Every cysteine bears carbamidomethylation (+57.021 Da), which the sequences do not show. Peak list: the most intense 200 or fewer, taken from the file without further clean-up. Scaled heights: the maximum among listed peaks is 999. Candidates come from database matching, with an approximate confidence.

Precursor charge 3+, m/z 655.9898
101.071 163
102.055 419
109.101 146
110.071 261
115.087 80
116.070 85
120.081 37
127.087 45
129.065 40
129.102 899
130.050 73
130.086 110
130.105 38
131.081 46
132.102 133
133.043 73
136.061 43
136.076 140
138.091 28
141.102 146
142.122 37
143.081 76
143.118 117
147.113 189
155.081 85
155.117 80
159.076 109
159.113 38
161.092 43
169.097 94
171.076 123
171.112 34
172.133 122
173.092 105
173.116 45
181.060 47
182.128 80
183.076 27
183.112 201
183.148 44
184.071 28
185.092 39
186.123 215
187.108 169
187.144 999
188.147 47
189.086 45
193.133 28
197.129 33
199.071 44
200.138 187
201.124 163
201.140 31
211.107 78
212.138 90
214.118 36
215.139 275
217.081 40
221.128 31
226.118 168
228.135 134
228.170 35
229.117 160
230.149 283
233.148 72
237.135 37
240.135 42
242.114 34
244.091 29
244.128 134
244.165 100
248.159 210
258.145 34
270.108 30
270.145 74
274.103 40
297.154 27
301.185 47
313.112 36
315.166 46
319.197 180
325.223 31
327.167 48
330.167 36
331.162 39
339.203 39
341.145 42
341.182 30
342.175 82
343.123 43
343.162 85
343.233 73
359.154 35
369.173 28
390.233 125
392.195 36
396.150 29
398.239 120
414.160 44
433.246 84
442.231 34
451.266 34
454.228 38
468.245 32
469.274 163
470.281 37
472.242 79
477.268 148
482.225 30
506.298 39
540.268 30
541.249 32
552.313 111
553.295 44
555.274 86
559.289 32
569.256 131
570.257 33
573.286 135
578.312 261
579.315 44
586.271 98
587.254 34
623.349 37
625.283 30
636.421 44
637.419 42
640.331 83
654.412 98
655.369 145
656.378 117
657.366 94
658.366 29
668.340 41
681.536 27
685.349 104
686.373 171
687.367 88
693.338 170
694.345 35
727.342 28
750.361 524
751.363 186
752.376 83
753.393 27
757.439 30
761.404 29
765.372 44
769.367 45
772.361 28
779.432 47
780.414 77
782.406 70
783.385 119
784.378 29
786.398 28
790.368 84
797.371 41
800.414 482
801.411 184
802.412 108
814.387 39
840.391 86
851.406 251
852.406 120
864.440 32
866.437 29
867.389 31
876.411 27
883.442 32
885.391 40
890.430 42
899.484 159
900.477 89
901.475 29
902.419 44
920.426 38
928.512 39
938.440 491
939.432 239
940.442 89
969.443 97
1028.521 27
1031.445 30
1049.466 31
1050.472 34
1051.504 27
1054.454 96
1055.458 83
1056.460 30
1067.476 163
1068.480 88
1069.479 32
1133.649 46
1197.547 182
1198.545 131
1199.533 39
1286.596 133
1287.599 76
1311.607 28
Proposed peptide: TLDKDLNVESTGDTSAATK
P(correct): 0.99
Alternative assignments: none in contention
Chemical formula: C80H136N22O35
Monoisotopic mass: 1964.9538 Da
Intensity explained: 56%
Bonds covered: 16 of 18
Protein match: Large ribosomal subunit protein uL18 (rplR, P46899)
Protein's organism: Bacillus subtilis
Precursor neutral mass: 1964.948 Da
Specificity: one end was not made by the enzyme
Stretches of unproven order: T1-L2, K4-D5
Fragment annotation: 102.06 immonium E; 115.09 AA-CO internal; 116.07 y2-NH3(2+); 129.10 y1-H2O; 130.09 y1-NH3; 130.11 y1-H2O isotope; 131.08 TG-CO internal; 143.08 AA internal; 147.11 y1; 155.08 AT-H2O internal; 159.08 TG internal; 161.09 ST-CO internal; 171.08 ST-H2O internal; 173.09 AT internal; 186.12 NV-CO internal; 187.11 y4-NH3(2+); 187.14 a2; 188.15 a2 isotope; 189.09 ST internal; 197.13 b2-H2O; 199.07 ES-H2O internal; 200.14 LN-CO internal; 201.12 LD-CO internal; 201.14 LN-CO internal isotope; 214.12 NV internal; 215.14 b2; 217.08 ES internal; 228.14 LN internal; 229.12 LD internal; 230.15 y2-H2O; 244.13 DK internal; 248.16 y2; 274.10 TGD internal; 301.19 y3-H2O; 319.20 y3; 330.17 b3; 331.16 TSAA internal; 343.16 DLN internal; 359.15 DKD internal; 390.23 y4; 392.20 b7-NH3(2+); 442.23 DLNV internal; 472.24 LDKD internal; 477.27 y5; 555.27 b5-H2O; 573.29 b5; 578.31 y6; 579.32 y6 isotope; 686.37 b6; 693.34 y7; 694.35 y7 isotope; 750.36 y8; 751.36 y8 isotope; 782.41 b7-H2O; 783.39 b7-NH3; 800.41 b7; 801.41 b7 isotope; 802.41 b7 2nd isotope; 851.41 y9; 852.41 y9 isotope; 876.41 y17(2+); 899.48 b8; 920.43 y10-H2O; 938.44 y10; 1028.52 b9; 1049.47 y11-H2O; 1050.47 y11-H2O isotope; 1067.48 y11; 1068.48 y11 isotope; 1069.48 y11 2nd isotope

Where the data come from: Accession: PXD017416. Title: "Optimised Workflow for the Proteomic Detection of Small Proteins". This one is from Bacillus subtilis subsp. subtilis str. 168. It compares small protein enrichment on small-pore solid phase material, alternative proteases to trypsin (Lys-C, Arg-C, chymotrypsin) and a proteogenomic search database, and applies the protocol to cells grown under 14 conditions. The proteins underwent trypsin digestion. For these spectra the fragmentation method was HCD.